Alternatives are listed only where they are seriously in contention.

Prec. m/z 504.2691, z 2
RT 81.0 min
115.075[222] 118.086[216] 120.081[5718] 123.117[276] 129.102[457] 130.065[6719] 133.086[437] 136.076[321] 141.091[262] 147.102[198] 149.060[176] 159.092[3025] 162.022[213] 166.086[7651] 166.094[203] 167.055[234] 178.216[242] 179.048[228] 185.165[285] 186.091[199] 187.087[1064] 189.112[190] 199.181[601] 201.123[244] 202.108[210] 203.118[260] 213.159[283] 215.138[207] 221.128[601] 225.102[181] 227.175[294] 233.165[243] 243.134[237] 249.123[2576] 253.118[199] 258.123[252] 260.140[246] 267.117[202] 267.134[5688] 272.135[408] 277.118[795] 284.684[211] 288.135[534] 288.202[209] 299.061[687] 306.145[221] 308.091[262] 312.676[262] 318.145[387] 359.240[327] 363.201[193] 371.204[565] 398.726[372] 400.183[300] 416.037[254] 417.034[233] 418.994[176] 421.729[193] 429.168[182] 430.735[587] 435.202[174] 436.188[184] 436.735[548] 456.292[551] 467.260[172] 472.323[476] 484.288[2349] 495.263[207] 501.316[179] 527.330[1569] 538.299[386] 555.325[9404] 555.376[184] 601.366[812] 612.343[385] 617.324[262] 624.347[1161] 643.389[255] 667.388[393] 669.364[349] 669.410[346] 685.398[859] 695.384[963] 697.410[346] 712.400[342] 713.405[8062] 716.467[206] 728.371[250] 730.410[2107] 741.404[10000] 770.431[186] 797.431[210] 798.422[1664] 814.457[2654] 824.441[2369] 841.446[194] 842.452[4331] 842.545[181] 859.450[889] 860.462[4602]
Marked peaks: 166.086 [y1 +F]; 267.134 [y2 +T]; 272.135 [b2 +RD]; 371.204 [b3 +V]; 484.288 [b4 +L]; 555.325 [b5 +A]; 741.404 [b6 +W]; 842.452 [b7 +T]; 421.729 [b7++]; 249.123 [y2-H2O]; 435.202 [y3-H2O]; 467.260 [b4-NH3]; 538.299 [b5-NH3]; 824.441 [b7-H2O]; 456.292 [a4]; 527.330 [a5]; 713.405 [a6]; 814.457 [a7]; 495.263 [p-H2O++]; 185.165 [int. VL-CO]; 213.159 [int. VL]; 258.123 [int. AW]; 260.140 [int. WT-CO]; 288.135 [int. WT]; 120.081 [immonium F]; 159.092 [immonium W]
Call: RDVLAWTF (very high, 99%)
Modified residues: none; Molecular formula: C48H70N12O12; Monoisotopic mass: 1006.5236 Da; Precursor error: +0.0 ppm; Explained intensity: 64%; Bonds covered: 6 of 7; Species: Homo sapiens; Measured neutral mass: 1006.524 Da

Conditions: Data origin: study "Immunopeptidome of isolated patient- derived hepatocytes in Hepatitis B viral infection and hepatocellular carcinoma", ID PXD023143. The sample was prepared from Homo sapiens. Experimental condition: extract: HLA-I bound peptides (immunoprecipitation). Take into account that no protease digestion was applied to these peptides. Instrument and fragmentation method: Orbitrap Fusion Lumos, HCD.